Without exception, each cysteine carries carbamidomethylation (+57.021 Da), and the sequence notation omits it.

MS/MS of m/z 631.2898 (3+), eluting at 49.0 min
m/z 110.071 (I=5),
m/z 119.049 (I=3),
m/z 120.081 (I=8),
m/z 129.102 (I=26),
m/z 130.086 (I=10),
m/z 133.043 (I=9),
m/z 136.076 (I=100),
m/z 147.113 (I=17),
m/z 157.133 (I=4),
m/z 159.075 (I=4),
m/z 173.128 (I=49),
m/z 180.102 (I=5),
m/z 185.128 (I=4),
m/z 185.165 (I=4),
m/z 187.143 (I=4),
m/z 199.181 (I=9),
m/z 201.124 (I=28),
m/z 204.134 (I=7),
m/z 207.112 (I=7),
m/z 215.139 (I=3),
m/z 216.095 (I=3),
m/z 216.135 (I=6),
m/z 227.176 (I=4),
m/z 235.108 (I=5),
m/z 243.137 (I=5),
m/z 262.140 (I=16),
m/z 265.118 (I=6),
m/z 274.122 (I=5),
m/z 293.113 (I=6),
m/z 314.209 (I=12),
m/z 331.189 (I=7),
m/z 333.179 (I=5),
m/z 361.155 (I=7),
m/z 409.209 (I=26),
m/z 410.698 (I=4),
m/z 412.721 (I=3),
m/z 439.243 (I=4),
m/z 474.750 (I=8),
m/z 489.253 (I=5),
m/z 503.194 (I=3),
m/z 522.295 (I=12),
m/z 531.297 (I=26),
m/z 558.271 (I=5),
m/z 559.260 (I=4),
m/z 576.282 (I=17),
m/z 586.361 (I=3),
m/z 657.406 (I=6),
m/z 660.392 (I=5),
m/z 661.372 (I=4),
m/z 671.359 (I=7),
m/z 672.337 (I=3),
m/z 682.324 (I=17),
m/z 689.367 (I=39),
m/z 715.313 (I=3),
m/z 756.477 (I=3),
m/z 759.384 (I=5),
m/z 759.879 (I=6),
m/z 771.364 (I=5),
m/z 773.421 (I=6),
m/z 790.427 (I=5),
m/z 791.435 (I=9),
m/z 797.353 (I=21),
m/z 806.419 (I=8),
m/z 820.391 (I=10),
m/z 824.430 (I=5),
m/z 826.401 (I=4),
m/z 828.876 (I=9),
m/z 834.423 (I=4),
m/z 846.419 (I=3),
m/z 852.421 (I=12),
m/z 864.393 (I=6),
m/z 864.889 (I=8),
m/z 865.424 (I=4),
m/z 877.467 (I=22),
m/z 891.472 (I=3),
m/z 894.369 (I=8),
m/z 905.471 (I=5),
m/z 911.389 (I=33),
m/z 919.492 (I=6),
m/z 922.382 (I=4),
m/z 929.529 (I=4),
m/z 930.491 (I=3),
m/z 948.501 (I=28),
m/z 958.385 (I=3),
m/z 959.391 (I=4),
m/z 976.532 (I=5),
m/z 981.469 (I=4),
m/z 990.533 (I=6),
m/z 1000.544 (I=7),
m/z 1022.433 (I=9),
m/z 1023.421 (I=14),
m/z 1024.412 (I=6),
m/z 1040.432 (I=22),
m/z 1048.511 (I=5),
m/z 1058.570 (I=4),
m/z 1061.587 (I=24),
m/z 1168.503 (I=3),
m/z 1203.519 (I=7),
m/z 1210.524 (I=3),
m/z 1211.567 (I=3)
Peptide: SKLCSLYENDCIFDK
Confidence: very high, 99%
Molecular formula: C81H126N20O28S2
Calculated monoisotopic mass: 1890.8492 Da
Mass error: -0.9 ppm
Share of listed intensity explained: 59%
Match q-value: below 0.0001
Precursor neutral mass: 1890.848 Da
Peaks accounted for: [(120.08, "immonium F"), (129.10, "y1-H2O"), (130.09, "y1-NH3"), (133.04, "immonium C(cam)"), (136.08, "immonium Y"), (147.11, "y1"), (173.13, "SL-CO internal"), (201.12, "SL internal"), (216.14, "b2"), (262.14, "y2"), (265.12, "YE-CO internal"), (274.12, "LC internal"), (293.11, "YE internal"), (361.16, "LCS internal"), (409.21, "y3"), (489.25, "b4"), (503.19, "NDCI internal"), (522.30, "y4"), (558.27, "b5-H2O"), (559.26, "b5-NH3"), (576.28, "b5"), (661.37, "a6"), (671.36, "b6-H2O"), (672.34, "b6-NH3"), (682.32, "y5"), (689.37, "b6"), (797.35, "y6"), (824.43, "a7"), (834.42, "b7-H2O"), (852.42, "b7"), (894.37, "y7-NH3"), (911.39, "y7"), (981.47, "b8"), (1022.43, "y8-H2O"), (1023.42, "y8-NH3"), (1040.43, "y8"), (1203.52, "y9"), (1210.52, "b10")]

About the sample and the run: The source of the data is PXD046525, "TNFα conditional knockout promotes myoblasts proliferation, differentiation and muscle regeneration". The sample is from Mus musculus. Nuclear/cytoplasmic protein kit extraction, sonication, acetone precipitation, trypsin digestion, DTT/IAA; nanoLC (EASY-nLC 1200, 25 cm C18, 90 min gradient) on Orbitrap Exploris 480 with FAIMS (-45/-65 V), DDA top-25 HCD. Sample details: material: primary myoblasts; genotype: floxed control (Tnf flox); time: 2 days differentiation; extract: cytoplasmic protein fraction. The digest was prepared with trypsin. Instrument: Orbitrap Exploris 480 (fragmentation by HCD).